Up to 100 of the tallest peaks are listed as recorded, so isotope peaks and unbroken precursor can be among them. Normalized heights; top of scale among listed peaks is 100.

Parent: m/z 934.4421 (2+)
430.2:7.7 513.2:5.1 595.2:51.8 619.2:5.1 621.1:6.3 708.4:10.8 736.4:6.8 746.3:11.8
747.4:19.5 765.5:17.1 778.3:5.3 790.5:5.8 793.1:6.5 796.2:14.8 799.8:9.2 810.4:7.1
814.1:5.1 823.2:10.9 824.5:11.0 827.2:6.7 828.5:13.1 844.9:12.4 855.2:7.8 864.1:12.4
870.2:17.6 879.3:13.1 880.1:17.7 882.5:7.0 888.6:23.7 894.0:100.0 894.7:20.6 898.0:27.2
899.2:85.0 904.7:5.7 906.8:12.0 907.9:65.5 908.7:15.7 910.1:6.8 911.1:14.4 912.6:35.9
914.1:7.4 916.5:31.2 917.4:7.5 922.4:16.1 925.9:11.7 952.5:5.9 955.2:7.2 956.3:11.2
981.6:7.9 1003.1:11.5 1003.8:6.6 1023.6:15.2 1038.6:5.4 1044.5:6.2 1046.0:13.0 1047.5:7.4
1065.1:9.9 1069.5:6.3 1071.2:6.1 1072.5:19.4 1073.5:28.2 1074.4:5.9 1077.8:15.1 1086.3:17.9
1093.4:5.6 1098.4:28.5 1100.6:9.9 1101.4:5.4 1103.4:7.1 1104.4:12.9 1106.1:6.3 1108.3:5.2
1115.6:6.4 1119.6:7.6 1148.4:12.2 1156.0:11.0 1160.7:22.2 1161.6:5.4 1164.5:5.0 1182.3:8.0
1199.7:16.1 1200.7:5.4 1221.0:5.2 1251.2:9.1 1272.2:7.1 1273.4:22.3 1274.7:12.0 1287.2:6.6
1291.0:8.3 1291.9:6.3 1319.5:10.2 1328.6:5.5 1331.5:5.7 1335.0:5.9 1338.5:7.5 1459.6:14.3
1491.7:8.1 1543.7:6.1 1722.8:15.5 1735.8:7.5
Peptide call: DFNYETGLYGIN[+0.9840]AYVK
Assignment confidence: probable
Next best: -
Mods: deamidation on N12
Formula: C87H122N18O28
Calculated mass: 1866.8676 Da
Precursor mass error: +1.1 ppm
Share of listed intensity explained: 21%
Cleavages seen: 9 of 15
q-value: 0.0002
Neutral mass: 1866.870 Da
Order taken from the database: D1-N3, L8-Y9, N12-A13, Y14-K16
Annotation:
595.2 → y(5)
708.4 → y(6)
746.3 → y(13)^2
747.4 → y(7)-H2O
765.5 → y(7)
810.4 → b(7)-NH3
827.2 → b(7)
922.4 → b(8)-H2O
1098.4 → y(10)
1103.4 → b(9)
1160.7 → b(10)
1161.6 → b(10) isotope
1199.7 → y(11)
1200.7 → y(11) isotope
1273.4 → b(11)
1328.6 → y(12)
1459.6 → b(13)
1491.7 → y(13)
1735.8 → y(15)-NH3

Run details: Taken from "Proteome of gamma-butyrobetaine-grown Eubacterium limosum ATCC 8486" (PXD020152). In terms of species, the sample is from Eubacterium limosum. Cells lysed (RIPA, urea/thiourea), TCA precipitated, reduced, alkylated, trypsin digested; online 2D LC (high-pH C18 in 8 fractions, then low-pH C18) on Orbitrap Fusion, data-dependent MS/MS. Sample conditions: strain: ATCC 8486; genome: CP019962.1; material: cells; treatment: gamma-butyrobetaine as growth substrate; dose: 50 mM; medium: defined anaerobic low salt medium. Proteins were digested with trypsin. Measured on Orbitrap Fusion. Fragment tolerance: 0.5 m/z.